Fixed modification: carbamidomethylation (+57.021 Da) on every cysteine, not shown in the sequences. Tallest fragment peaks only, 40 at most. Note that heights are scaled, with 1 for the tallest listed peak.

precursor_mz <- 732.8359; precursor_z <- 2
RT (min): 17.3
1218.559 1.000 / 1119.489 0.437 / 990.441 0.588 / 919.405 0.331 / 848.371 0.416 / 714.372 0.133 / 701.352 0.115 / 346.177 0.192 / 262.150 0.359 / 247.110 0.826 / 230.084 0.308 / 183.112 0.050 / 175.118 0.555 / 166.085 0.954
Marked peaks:
175.118	y1
848.371	y7
919.405	y8
990.441	y9
1119.489	y10
1218.559	y11
247.110	b2
346.177	b3
183.112	b2-CH4SO
Rank 1: VM[+15.9949]VEAATQEEADR (confident)
Modified residues: oxidation on M2
Calculated mass: 1463.6562 Da
Mass error: +0.7 ppm
Intensity explained: 70%
Precursor neutral mass: 1463.657 Da

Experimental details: Sample conditions: organism: Homo sapiens; material: dental calculus (ancient). Proteolysis: trypsin. Recorded on Q Exactive HF.